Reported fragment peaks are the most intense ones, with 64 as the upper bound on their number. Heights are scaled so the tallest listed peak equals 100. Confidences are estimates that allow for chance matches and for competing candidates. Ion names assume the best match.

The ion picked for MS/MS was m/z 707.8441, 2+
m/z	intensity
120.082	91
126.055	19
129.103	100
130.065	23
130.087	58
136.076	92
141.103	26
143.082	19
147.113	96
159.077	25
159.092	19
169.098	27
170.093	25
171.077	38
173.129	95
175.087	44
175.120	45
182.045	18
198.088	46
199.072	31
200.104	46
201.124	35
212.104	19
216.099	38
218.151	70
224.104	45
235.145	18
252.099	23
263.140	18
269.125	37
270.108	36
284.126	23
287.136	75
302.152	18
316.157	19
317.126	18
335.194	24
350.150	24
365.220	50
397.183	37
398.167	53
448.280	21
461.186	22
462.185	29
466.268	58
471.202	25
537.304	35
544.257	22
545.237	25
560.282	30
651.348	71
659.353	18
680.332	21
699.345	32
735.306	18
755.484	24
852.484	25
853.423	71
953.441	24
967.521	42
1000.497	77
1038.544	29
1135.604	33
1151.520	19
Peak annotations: 129.10 y1-H2O, 147.11 y1, 120.08 immonium F, 1000.50 y8, 287.14 b3, 853.42 y7, 651.35 y6, 218.15 y2, 130.09 y1-NH3, 466.27 y4, 398.17 b4-NH3, 365.22 y3, 200.10 int. AQ, 198.09 b2-H2O, 216.10 b2, 397.18 b4-H2O, 269.13 b3-H2O, 270.11 b3-NH3, 537.30 y5, 201.12 y2-NH3, 199.07 b2-NH3, 545.24 b5-NH3, 159.08 int. SA, 350.15 int. FW[Oxidation], 544.26 b5-H2O, 159.09 immonium W, 317.13 int. W[Oxidation]N
Interpretation: QSAQFW[Oxidation]NATFAK (probable, 90%)
PTMs: oxidation on W6 | Formula: C65H91N17O19 | Theoretical neutral mass: 1413.6677 Da | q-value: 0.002 | Neutral mass: 1413.674 Da | Residues the ladder does not order: Q1-S2

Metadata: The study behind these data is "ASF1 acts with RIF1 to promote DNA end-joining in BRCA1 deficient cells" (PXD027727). Taxon: Homo sapiens. Experimental condition: strain: HEK293T; material: cells; genotype: SFB tag knock-in at endogenous RIF1 N-terminus; treatment: bait: SFB-RIF1; extract: chromatin fraction, tandem affinity purification. Proteins were cut into peptides with trypsin. Spectra were acquired by HCD fragmentation; the instrument was Q Exactive HF.